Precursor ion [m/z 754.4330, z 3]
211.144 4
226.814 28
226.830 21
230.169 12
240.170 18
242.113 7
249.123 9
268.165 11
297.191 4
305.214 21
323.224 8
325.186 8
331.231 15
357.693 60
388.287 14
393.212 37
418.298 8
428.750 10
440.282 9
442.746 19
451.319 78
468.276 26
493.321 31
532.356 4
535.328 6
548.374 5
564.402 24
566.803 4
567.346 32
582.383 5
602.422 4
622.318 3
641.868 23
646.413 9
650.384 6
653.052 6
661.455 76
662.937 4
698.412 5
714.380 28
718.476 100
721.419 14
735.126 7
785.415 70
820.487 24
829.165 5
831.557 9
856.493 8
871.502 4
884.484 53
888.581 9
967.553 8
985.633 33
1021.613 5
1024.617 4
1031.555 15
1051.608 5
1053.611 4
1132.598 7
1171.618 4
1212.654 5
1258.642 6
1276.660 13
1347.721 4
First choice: [TMTpro]-YVM[Oxidation]AVFTGSPGIGPLK[TMTpro]
Confidence: 99%
Modifications: a TMTpro tag on the N-terminus, oxidation on M3 and a TMTpro tag on K16
Mass error: -0.7 ppm
Explained intensity: 68%
Backbone bonds with an ion: 14 of 15
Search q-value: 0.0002
Taxon: Bdellovibrio bacteriovorus
Measured neutral mass: 2260.277 Da
Fragment annotation: 211.144 is internal PL; 242.113 is internal GSP; 249.123 is internal FT; 268.165 is internal PGI; 305.214 is whole tag; 325.186 is internal PGIG; 331.231 is y3++; 440.282 is a1; 451.319 is y1; 468.276 is b1; 493.321 is y7++; 564.402 is y2; 567.346 is b2; 650.384 is b3-CH4SO; 661.455 is y3; 714.380 is b3; 718.476 is y4; 721.419 is b4-CH4SO; 785.415 is b4; 820.487 is b5-CH4SO; 831.557 is y5; 856.493 is a5; 884.484 is b5; 888.581 is y6; 967.553 is b6-CH4SO; 985.633 is y7; 1031.555 is b6; 1132.598 is b7; 1171.618 is b8-H2O; 1212.654 is b9-CH4SO; 1258.642 is b9-H2O; 1276.660 is b9

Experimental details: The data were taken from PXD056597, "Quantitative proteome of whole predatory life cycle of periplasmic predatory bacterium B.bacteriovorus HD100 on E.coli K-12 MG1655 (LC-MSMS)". This sample is of Bdellovibrio bacteriovorus HD100 origin. The sample: strain: HD100 and K-12 MG1655; material: cell pellet; genotype: wild type; medium: Ca/HEPES buffer. The peptides result from digestion with trypsin. Instrument = Orbitrap Fusion Lumos.